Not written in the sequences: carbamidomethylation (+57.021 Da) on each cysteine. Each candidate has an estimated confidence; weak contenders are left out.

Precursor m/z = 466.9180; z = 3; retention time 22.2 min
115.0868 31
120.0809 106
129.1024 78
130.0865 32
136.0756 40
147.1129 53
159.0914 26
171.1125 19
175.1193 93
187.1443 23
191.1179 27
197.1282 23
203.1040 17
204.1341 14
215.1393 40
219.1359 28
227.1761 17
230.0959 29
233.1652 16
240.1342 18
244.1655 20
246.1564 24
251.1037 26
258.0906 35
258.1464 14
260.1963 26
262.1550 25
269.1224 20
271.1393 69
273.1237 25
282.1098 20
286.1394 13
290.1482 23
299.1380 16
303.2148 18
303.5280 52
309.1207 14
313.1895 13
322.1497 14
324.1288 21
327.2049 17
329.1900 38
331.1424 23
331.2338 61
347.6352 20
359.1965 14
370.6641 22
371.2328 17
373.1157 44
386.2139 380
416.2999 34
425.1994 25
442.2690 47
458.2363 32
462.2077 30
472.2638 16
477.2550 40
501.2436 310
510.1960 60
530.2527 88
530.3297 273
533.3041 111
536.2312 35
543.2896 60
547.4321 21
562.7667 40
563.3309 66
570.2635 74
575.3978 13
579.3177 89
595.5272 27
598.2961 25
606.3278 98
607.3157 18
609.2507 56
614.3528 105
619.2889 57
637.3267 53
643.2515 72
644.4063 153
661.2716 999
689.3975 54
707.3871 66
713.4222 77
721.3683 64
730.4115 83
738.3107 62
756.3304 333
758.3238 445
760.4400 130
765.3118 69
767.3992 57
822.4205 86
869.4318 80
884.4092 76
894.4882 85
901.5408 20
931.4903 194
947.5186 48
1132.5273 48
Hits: {"FVHGEEGLAQALK": "99%"}
Mods: none
Mass error: +1.3 ppm
Share of listed intensity explained: 15%
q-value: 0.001
Source protein: Tyrosine--tRNA ligase (CHLRE_13g606050v5, A8JAY5)
Location: 374-386
Protein's organism: Chlamydomonas reinhardtii
Precursor neutral mass: 1397.732 Da
Order taken from the database: F1-E5, E6-G7, A9-Q10
Matched peaks:
m/z 120.0809: immonium F
m/z 129.1024: y1-H2O+
m/z 130.0865: y1-NH3+
m/z 147.1129: y1+
m/z 260.1963: y2+
m/z 331.2338: y3+
m/z 442.2690: y4-NH3+
m/z 530.3297: y5+
m/z 570.2635: b5+
m/z 756.3304: b7+

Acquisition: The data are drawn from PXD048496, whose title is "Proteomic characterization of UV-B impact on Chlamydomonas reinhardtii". This one is from Chlamydomonas reinhardtii. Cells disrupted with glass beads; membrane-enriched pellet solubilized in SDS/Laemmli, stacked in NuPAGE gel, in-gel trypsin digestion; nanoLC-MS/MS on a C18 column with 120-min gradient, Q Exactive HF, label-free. Experimental condition: material: cells, membrane-enriched pellet; treatment: UV-B; time: 16 h; medium: High Salt Medium. The protease used was trypsin. The mass spectrometer was Q Exactive HF.